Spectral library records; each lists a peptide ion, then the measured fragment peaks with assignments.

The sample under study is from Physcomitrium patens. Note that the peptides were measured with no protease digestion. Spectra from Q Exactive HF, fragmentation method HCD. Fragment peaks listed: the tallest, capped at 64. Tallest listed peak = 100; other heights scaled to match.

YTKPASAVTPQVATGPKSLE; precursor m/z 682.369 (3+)
563.809 [100.0%] (y11 2+)
802.431 [83.6%] (y8)
919.490 [82.1%] (b9)
1126.610 [62.6%] (y11)
731.395 [61.8%] (y7)
901.492 [61.4%] (y9)
226.119 [57.9%] (int. PQ)
823.392 [44.6%]
630.347 [42.3%] (y6)
818.441 [37.4%] (b8)
655.379 [33.8%]
719.373 [28.9%] (b7)
573.325 [26.3%] (y5)
928.428 [24.1%]
300.119 [23.2%]
1144.600 [21.3%] (b11)
464.718 [20.9%]
325.188 [19.8%] (int. PQV)
426.236 [19.2%] (int. VTPQ)
555.302 [18.6%]
327.167 [17.4%] (int. TPQ)
390.226 [17.2%]
178.202 [15.3%]
673.307 [14.6%]
784.420 [14.0%] (y8-H2O)
765.880 [13.7%]
527.282 [12.7%] (int. PASAVT)
460.249 [12.5%] (b9 2+)
341.700 [12.3%]
226.155 [12.2%] (int. KP)
614.333 [11.9%] (y12 2+)
901.939 [11.9%]
554.805 [11.7%] (y11-H2O 2+)
1029.560 [11.6%] (y10)
590.787 [11.2%]
750.358 [10.6%]
584.342 [10.4%]
791.392 [10.4%]
243.098 [10.3%]
483.293 [10.3%]
471.209 [10.2%]
476.318 [10.1%]
438.753 [9.9%]
822.890 [9.6%]
800.433 [9.2%] (b8-H2O)
884.484 [9.2%]
396.225 [9.1%] (int. PQVA)
517.357 [9.1%]
572.804 [8.9%] (b11 2+)
237.123 [8.8%] (a2)
201.123 [8.6%] (int. VT)
779.440 [8.5%]
509.272 [7.8%]
624.928 [7.7%]
637.368 [7.7%]
893.481 [7.6%]
204.086 [7.5%]
828.399 [7.4%]
872.927 [7.3%]
883.478 [7.3%]
393.214 [7.2%] (b3)
283.177 [7.2%] (int. GPK)
398.240 [7.1%] (int. TKPA)
1227.658 [7.1%] (y12)
Chance of being right: 99%

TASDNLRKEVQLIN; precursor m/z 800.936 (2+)
792.425 [100.0%] (prec-NH3 2+)
734.911 [94.6%] (b13 2+)
678.369 [91.3%] (b12 2+)
768.432 [69.6%]
720.913 [65.5%]
664.372 [44.6%]
621.827 [28.7%] (b11 2+)
669.859 [26.7%] (b12-NH3 2+)
173.092 [24.6%] (b2)
1242.644 [24.2%] (b11)
1114.587 [23.1%] (b10)
178.202 [22.9%]
1015.519 [21.9%] (b9)
726.401 [19.8%] (b13-NH3 2+)
669.363 [19.4%] (b12-H2O 2+)
1355.729 [18.5%] (b12)
145.097 [18.2%] (a2)
246.145 [16.7%] (y2)
725.906 [16.6%] (b13-H2O 2+)
592.326 [16.4%]
360.105 [15.9%]
1183.645 [15.7%]
712.402 [15.5%]
613.316 [13.9%] (b11-NH3 2+)
422.936 [13.7%]
648.867 [13.6%]
431.141 [13.2%]
695.420 [13.0%]
1296.725 [12.5%]
378.910 [12.3%]
791.932 [11.9%] (prec-H2O 2+)
714.894 [11.3%] (y12 2+)
758.380 [11.2%] (b7)
138.055 [11.1%]
133.061 [11.0%] (y1)
227.176 [10.5%] (int. LI)
404.925 [10.4%]
1128.600 [10.1%]
245.077 [9.9%]
886.472 [9.8%] (b8)
867.539 [9.7%]
448.951 [9.6%]
217.082 [9.4%]
1106.593 [9.3%]
566.309 [8.9%]
622.850 [8.5%]
204.086 [8.4%]
242.150 [8.2%] (int. QL)
234.146 [8.1%]
656.355 [8.0%]
655.857 [8.0%]
494.265 [7.8%]
199.180 [7.4%] (int. LI-CO)
754.457 [7.4%]
735.883 [7.1%]
564.802 [6.8%]
534.242 [6.7%]
168.065 [6.4%]
783.421 [6.3%]
743.916 [6.2%]
228.134 [6.2%] (y2-H2O)
778.924 [6.2%]
162.076 [6.2%]
226.118 [6.0%]
Chance of being right: 99%

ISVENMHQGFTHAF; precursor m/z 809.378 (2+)
691.318 [100.0%] (b12 2+)
944.433 [96.3%] (y8)
756.828 [93.2%]
753.335 [89.6%] (y13 2+ isotope)
178.198 [84.7%]
727.338 [79.9%] (b13 2+ isotope)
726.836 [75.7%] (b13 2+)
374.182 [74.6%] (y3)
677.320 [71.0%]
752.833 [70.0%] (y13 2+)
800.867 [69.6%] (prec-NH3 2+)
738.818 [69.3%]
709.319 [65.2%] (y12 2+)
1244.567 [62.1%] (b11)
1226.555 [58.1%] (b11-H2O)
1075.472 [57.4%] (y9)
201.123 [55.6%] (b2)
939.431 [54.2%] (b8)
1318.558 [52.1%] (y11)
679.318 [52.0%] (y6)
1189.514 [50.3%] (y10)
282.181 [45.6%] (b3-H2O)
712.838 [44.2%]
138.054 [43.8%]
807.377 [43.0%] (y7)
659.787 [42.4%] (y11 2+)
1143.522 [41.5%] (b10)
682.315 [41.2%] (b12-H2O 2+)
463.203 [38.0%]
790.352 [31.3%] (y7-NH3)
475.230 [30.4%] (y4)
634.777 [30.0%]
668.814 [29.7%]
744.326 [29.7%] (y13-NH3 2+)
674.314 [26.6%] (b6)
800.371 [26.2%] (prec-H2O 2+)
204.086 [25.5%]
783.380 [25.1%]
595.263 [24.7%] (y10 2+)
173.128 [24.0%] (a2)
209.103 [22.8%] (int. HA)
226.154 [22.4%]
519.292 [22.2%]
237.123 [21.9%] (y2)
168.065 [21.1%]
429.232 [20.8%] (b4)
755.829 [20.7%]
178.208 [19.5%]
792.422 [19.4%]
162.076 [19.3%]
996.450 [19.3%] (b9)
543.277 [19.0%] (b5)
401.239 [17.8%] (a4)
758.808 [17.7%]
389.185 [16.9%]
316.150 [16.4%] (int. SVE)
591.260 [15.8%]
514.240 [15.7%]
670.300 [15.1%]
774.841 [15.0%]
1418.630 [15.0%]
663.328 [15.0%]
239.113 [14.8%] (int. TH)
1216.573 [14.6%] (a11)
Chance of being right: 99%

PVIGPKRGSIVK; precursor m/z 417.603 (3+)
527.841 [100.0%] (y10 2+)
169.134 [75.0%] (a2)
471.299 [48.5%] (y9 2+)
577.375 [41.6%] (y11 2+)
197.129 [38.6%] (b2)
147.113 [30.7%] (y1)
129.102 [29.3%] (y1-H2O)
908.567 [24.4%]
130.086 [21.2%] (y1-NH3)
795.484 [19.5%]
489.317 [17.0%]
941.588 [15.2%] (y9)
440.791 [13.6%]
442.788 [12.7%] (y8 2+)
809.499 [11.6%]
454.788 [11.5%]
246.181 [11.4%] (y2)
880.573 [10.6%]
696.416 [10.0%]
185.165 [10.0%] (int. VI-CO)
384.248 [8.3%]
503.316 [8.1%] (y5)
518.835 [7.7%] (y10-H2O 2+)
519.331 [7.6%] (y10-NH3 2+)
391.256 [7.6%]
398.246 [7.2%]
538.851 [6.9%]
781.505 [6.2%]
767.488 [6.0%]
1007.636 [6.0%]
463.793 [5.8%]
738.462 [4.9%]
359.570 [4.3%]
552.849 [4.3%] (b11 2+)
405.254 [4.2%]
178.205 [4.1%]
462.293 [4.0%] (y9-H2O 2+)
326.547 [3.8%]
884.567 [3.6%] (y8)
213.160 [3.6%] (int. VI)
926.580 [3.5%]
138.055 [3.4%]
1005.620 [3.4%] (b10)
369.735 [3.4%]
334.714 [3.3%]
462.787 [3.1%] (y9-NH3 2+)
668.420 [3.1%]
813.496 [3.0%]
513.326 [2.8%]
568.866 [2.8%] (y11-NH3 2+)
310.213 [2.7%] (b3)
446.773 [2.7%] (b9 2+)
979.637 [2.6%]
348.711 [2.4%]
143.118 [2.4%] (int. IG-CO)
228.171 [2.3%] (y2-H2O)
178.196 [2.3%]
171.113 [2.2%] (int. IG)
561.856 [2.1%]
568.368 [2.1%] (y11-H2O 2+)
352.230 [2.0%] (y10 3+)
639.394 [2.0%] (int. PKRGSI)
924.563 [1.9%] (y9-NH3)
787.511 [1.8%] (y7)
Chance of being right: 99%

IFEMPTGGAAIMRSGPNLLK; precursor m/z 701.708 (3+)
791.941 [100.0%] (y16 2+)
233.165 [32.3%] (a2)
390.203 [30.2%] (b3)
261.160 [27.9%] (b2)
921.982 [27.8%] (y18 2+)
857.461 [21.5%] (y17 2+)
648.915 [14.3%]
995.516 [8.6%] (y19 2+)
528.297 [8.5%]
743.415 [7.9%] (y15 2+)
277.119 [7.7%] (int. FE)
913.478 [6.8%] (y18-H2O 2+ isotope)
662.346 [6.5%]
692.891 [6.2%] (y14 2+)
783.432 [5.6%] (y16-NH3 2+)
912.976 [5.4%] (y18-H2O 2+)
178.205 [5.4%]
178.196 [3.8%]
1015.571 [3.5%] (y9)
718.888 [3.4%]
1199.690 [3.2%] (y11)
605.805 [3.1%]
408.159 [3.0%] (int. FEM)
1384.774 [2.8%] (y14)
260.197 [2.7%] (y2)
1128.657 [2.5%] (y10)
782.936 [2.5%] (y16-H2O 2+)
521.243 [2.4%] (b4)
233.095 [2.4%] (int. EM-CO)
571.977 [2.2%] (y17 3+)
1485.818 [1.9%] (y15)
1323.681 [1.9%]
249.124 [1.9%] (int. FE-CO)
648.348 [1.9%]
866.455 [1.8%]
748.409 [1.8%]
455.226 [1.8%] (int. PTGGAA)
664.382 [1.7%] (y13 2+)
1437.768 [1.7%]
1582.873 [1.6%] (y16)
666.924 [1.6%]
199.108 [1.5%] (int. PT)
884.534 [1.5%] (y8)
1436.770 [1.5%]
1327.756 [1.4%] (y13)
261.091 [1.4%] (int. EM)
760.917 [1.4%]
865.945 [1.4%]
384.188 [1.4%] (int. PTGGA)
185.092 [1.3%]
171.113 [1.3%] (int. PT-CO)
445.245 [1.2%]
848.954 [1.2%] (y17-NH3 2+)
855.450 [1.1%]
362.208 [1.1%] (a3)
1270.727 [1.1%] (y12)
704.889 [1.1%]
784.917 [1.1%]
728.430 [1.0%] (y7)
568.310 [1.0%]
Chance of being right: 99%